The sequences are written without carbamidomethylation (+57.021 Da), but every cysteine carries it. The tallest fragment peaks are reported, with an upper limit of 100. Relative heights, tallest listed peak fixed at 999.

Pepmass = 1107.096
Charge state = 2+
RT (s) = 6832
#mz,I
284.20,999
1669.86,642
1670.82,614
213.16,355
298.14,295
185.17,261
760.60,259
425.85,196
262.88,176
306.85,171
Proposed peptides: {"IVALFPEAVEGQENQLLNTK": "60%"}
Neutral mass: 2212.177 Da
Fragment matches: 185.17 = a2; 213.16 = b2; 284.20 = b3; 298.14 = int(PEA); 1669.86 = y15

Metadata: Source species: Staphylococcus aureus. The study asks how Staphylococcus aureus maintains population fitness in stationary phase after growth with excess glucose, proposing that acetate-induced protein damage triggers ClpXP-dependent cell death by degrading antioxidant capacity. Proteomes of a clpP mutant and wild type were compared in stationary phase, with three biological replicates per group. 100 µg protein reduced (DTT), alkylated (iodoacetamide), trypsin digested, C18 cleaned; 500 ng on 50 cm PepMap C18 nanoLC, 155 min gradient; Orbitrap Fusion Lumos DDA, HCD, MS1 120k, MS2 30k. Protein digestion was performed with trypsin. Mass spectrometer: Orbitrap Fusion Lumos.